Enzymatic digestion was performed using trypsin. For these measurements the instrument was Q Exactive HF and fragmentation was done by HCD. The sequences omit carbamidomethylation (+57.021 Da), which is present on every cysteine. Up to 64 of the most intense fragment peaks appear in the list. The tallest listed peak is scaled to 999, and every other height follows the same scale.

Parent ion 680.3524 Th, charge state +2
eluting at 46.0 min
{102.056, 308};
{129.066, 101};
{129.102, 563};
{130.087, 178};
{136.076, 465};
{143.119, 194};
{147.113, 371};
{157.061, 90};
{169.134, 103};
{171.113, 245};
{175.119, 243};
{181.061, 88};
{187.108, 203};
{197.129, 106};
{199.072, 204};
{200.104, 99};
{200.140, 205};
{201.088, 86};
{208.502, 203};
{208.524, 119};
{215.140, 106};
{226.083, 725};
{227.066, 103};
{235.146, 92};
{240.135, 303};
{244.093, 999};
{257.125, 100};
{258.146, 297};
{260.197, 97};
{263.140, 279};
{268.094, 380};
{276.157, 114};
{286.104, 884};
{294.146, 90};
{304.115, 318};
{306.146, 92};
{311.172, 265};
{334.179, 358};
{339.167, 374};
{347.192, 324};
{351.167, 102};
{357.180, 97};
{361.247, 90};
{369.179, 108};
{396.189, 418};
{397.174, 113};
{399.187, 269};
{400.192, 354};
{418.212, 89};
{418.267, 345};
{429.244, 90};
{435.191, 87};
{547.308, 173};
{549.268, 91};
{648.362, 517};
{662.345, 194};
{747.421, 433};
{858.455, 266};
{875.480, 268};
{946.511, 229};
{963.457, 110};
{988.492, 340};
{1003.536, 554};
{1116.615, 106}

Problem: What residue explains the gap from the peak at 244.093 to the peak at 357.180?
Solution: The interval measures 113.087 and matches leucine or isoleucine (L/I), residue mass 113.084.

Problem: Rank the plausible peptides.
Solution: ENLGAQVTEGTLK
Probability correct: 90%

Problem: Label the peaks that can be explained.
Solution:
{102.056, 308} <a1>;
{129.066, 101} <GA internal>;
{129.102, 563} <y1-H2O>;
{130.087, 178} <y1-NH3>;
{136.076, 465} <unassigned>;
{143.119, 194} <LG-CO internal>;
{147.113, 371} <y1>;
{157.061, 90} <unassigned>;
{169.134, 103} <unassigned>;
{171.113, 245} <LG internal>;
{175.119, 243} <unassigned>;
{181.061, 88} <unassigned>;
{187.108, 203} <unassigned>;
{197.129, 106} <TL-H2O internal>;
{199.072, 204} <unassigned>;
{200.104, 99} <AQ internal>;
{200.140, 205} <unassigned>;
{201.088, 86} <unassigned>;
{208.502, 203} <unassigned>;
{208.524, 119} <unassigned>;
{215.140, 106} <TL internal>;
{226.083, 725} <b2-H2O>;
{227.066, 103} <b2-NH3>;
{235.146, 92} <unassigned>;
{240.135, 303} <unassigned>;
{244.093, 999} <b2>;
{257.125, 100} <GAQ internal>;
{258.146, 297} <unassigned>;
{260.197, 97} <y2>;
{263.140, 279} <unassigned>;
{268.094, 380} <unassigned>;
{276.157, 114} <unassigned>;
{286.104, 884} <unassigned>;
{294.146, 90} <unassigned>;
{304.115, 318} <unassigned>;
{306.146, 92} <unassigned>;
{311.172, 265} <unassigned>;
{334.179, 358} <unassigned>;
{339.167, 374} <b3-H2O>;
{347.192, 324} <unassigned>;
{351.167, 102} <unassigned>;
{357.180, 97} <b3>;
{361.247, 90} <y3>;
{369.179, 108} <unassigned>;
{396.189, 418} <b4-H2O>;
{397.174, 113} <b4-NH3>;
{399.187, 269} <unassigned>;
{400.192, 354} <unassigned>;
{418.212, 89} <unassigned>;
{418.267, 345} <y4>;
{429.244, 90} <y8-H2O^2+>;
{435.191, 87} <unassigned>;
{547.308, 173} <y5>;
{549.268, 91} <unassigned>;
{648.362, 517} <y6>;
{662.345, 194} <unassigned>;
{747.421, 433} <y7>;
{858.455, 266} <y8-NH3>;
{875.480, 268} <y8>;
{946.511, 229} <y9>;
{963.457, 110} <unassigned>;
{988.492, 340} <unassigned>;
{1003.536, 554} <y10>;
{1116.615, 106} <y11>

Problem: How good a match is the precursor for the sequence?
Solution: Theory gives m/z 680.3594; the error is then -10.2 ppm.

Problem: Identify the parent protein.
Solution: NADH dehydrogenase [ubiquinone] flavoprotein 3, mitochondrial (NDUFV3, A0ABI7ZLT0), residues 353 to 365.

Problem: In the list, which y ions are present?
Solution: y1, y2, y3, y4, y5, y6, y7, y8, y9, y10 and y11.